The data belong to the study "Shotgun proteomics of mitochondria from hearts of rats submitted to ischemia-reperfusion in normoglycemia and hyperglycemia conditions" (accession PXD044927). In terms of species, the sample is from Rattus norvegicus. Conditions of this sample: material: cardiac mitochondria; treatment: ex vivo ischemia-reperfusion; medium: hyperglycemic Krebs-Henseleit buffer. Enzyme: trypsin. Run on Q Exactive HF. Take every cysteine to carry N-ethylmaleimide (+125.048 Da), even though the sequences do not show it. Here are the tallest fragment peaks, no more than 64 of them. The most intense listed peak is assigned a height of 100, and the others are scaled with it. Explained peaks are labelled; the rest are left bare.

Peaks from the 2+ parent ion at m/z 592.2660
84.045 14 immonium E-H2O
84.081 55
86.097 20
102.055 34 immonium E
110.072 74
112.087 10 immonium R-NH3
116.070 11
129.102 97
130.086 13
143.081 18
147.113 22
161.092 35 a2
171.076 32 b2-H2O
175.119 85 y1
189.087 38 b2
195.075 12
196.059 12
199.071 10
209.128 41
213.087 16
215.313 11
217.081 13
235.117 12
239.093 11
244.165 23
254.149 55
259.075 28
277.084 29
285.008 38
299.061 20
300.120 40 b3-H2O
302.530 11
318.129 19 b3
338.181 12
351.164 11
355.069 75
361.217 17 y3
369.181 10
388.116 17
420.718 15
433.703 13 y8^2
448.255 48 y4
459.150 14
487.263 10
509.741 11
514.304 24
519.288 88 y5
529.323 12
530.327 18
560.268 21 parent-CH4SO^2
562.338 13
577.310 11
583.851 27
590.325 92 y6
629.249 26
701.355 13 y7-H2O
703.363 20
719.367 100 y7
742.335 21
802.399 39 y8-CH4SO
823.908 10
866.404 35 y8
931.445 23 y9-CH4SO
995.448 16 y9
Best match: TSEM[+15.9949]EAASSVR [secure, 99%]
Modified residues: oxidation on M4 | Chemical formula: C45H78N14O21S | Theoretical neutral mass: 1182.5187 Da | Matched intensity: 45% | Order taken from the database: T1-S2, S9-V10